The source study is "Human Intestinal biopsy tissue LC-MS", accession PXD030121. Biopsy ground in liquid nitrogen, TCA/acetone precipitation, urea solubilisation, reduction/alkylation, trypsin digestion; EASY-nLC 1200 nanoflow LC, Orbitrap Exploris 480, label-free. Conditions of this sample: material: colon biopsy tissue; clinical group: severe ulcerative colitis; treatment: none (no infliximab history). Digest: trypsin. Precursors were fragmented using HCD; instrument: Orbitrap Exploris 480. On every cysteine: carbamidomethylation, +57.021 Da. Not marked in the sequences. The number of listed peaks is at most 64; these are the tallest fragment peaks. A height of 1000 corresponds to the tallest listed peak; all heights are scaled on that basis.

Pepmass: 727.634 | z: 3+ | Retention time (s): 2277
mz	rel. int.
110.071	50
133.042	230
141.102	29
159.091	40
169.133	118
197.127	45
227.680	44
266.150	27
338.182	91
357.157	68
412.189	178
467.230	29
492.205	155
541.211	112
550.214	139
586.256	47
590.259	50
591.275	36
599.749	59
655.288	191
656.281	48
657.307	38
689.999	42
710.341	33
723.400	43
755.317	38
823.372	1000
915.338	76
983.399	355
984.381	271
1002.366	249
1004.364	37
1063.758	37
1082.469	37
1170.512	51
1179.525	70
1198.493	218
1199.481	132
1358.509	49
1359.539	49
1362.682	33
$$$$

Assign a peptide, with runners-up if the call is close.
GWTDHSACSPVCPAGMEYR
P(correct): 0.99

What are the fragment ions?
  338.182 y2
  467.230 y3
  655.288 y5
  823.372 y7
  412.189 y7²⁺
  983.399 y8
  492.205 y8²⁺
  1082.469 y9
  1179.525 y10
  590.259 y10²⁺
  755.317 b7
  915.338 b8
  1002.366 b9
  550.214 b10²⁺
  1198.493 b11
  599.749 b11²⁺
  1358.509 b12
  541.211 b10-H2O²⁺
  169.133 internal PV-CO
  197.127 internal PV
  357.157 internal PVC
  110.071 immonium H
  133.042 immonium C(cam)
  159.091 immonium W

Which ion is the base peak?
m/z 823.372 is labelled y7, which refers to the last 7 residues (PAGMEYR), charge 1+.

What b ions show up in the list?
b7, b8, b9, b10, b11 and b12.

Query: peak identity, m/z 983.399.
The ion y8 accounts for m/z 983.399: the last 8 residues (CPAGMEYR), charge 1+.